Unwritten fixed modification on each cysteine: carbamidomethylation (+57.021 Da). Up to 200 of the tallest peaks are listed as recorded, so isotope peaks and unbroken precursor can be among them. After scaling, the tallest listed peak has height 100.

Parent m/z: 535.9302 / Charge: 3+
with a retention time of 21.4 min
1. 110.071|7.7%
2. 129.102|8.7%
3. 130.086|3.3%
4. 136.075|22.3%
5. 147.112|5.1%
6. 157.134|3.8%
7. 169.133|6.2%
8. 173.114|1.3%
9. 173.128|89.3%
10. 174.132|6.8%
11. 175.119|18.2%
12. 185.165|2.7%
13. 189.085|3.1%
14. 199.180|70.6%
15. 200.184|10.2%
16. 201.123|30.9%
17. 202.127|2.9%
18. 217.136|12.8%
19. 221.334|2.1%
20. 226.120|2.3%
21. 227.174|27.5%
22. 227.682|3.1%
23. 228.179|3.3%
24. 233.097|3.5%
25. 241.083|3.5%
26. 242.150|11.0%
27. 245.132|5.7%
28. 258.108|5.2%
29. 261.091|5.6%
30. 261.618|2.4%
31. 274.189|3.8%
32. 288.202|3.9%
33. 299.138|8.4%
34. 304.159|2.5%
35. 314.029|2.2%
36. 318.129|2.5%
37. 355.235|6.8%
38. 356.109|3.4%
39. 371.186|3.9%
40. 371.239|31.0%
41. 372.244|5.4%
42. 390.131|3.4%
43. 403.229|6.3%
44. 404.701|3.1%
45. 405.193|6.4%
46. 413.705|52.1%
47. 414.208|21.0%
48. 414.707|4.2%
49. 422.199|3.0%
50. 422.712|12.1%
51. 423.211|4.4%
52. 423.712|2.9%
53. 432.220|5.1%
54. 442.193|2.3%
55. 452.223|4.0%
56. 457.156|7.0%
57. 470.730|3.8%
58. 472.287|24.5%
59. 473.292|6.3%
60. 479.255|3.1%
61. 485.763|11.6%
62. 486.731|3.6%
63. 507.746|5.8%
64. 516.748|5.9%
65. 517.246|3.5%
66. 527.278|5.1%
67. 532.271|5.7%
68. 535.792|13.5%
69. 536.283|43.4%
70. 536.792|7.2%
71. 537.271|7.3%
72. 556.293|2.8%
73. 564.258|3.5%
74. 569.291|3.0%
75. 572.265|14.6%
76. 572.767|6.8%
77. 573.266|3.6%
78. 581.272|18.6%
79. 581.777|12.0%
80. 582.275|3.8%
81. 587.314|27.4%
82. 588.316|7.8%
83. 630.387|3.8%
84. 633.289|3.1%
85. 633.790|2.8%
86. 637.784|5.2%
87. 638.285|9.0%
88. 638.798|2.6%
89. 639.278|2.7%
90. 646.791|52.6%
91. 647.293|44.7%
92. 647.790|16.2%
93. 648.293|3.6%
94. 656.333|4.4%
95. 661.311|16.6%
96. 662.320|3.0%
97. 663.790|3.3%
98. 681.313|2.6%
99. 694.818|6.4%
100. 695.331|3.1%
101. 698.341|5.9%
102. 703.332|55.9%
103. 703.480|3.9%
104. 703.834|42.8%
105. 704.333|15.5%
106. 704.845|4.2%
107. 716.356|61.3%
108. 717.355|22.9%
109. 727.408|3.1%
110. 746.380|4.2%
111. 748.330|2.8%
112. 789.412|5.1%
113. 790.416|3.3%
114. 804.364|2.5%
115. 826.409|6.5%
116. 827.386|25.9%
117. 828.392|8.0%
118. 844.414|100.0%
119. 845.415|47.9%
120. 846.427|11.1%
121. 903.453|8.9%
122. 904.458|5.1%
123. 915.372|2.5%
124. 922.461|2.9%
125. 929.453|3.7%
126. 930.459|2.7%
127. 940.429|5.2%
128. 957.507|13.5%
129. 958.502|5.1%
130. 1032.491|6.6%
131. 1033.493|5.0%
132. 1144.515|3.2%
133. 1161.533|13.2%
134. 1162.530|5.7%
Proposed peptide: SLIMEENKEEVER
Confidence: firm
PTMs: none; Mass error: -1.8 ppm; Intensity explained: 34%; From protein: Multimerin-2 (MMRN2, Q9H8L6); Taxon: Homo sapiens; Neutral mass: 1604.769 Da
Matched peaks: [(173.128, "a2"), (703.332, "b6"), (646.791, "y10^2"), (647.293, "y10^2 iso1"), (201.123, "b2"), (581.272, "y9^2"), (175.119, "y1"), (661.311, "y5"), (647.790, "y10^2 iso2"), (704.333, "b6 iso1"), (572.265, "y9-H2O^2"), (1161.533, "y9"), (581.777, "y9^2 iso1"), (638.285, "y10-NH3^2"), (903.453, "y7"), (174.132, "a2 iso1"), (572.767, "y9-H2O^2 iso1"), (1032.491, "y8"), (694.818, "y11-NH3^2"), (403.229, "y3"), (516.748, "y8^2"), (507.746, "y8-H2O^2"), (1162.530, "y9 iso1"), (532.271, "y4"), (637.784, "y10-H2O^2"), (904.458, "y7 iso1"), (789.412, "y6"), (1033.493, "y8 iso1"), (452.223, "y7^2"), (582.275, "y9^2 iso2"), (573.266, "y9-H2O^2 iso2"), (648.293, "y10^2 iso3"), (517.246, "y8^2 iso1"), (390.131, "MEE internal"), (790.416, "y6 iso1"), (1144.515, "y9-NH3"), (662.320, "y5 iso1"), (202.127, "b2 iso1"), (304.159, "y2")]
Another precursor seems to contribute: LLQEDTPVR/2 at m/z 535.80, with b2 227.174, b3 355.235, y3 371.239, y4 472.287, y5 587.314, y6 716.356, y7 844.414

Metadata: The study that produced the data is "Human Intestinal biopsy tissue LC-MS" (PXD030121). The sample was obtained from Homo sapiens. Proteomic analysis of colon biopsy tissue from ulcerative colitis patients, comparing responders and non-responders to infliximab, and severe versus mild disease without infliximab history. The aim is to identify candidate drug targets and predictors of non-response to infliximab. The sample: material: colon biopsy tissue; clinical group: severe ulcerative colitis; treatment: none (no infliximab history). Digestion of the proteins employed trypsin. Mass spectrometer Orbitrap Exploris 480, fragmentation HCD.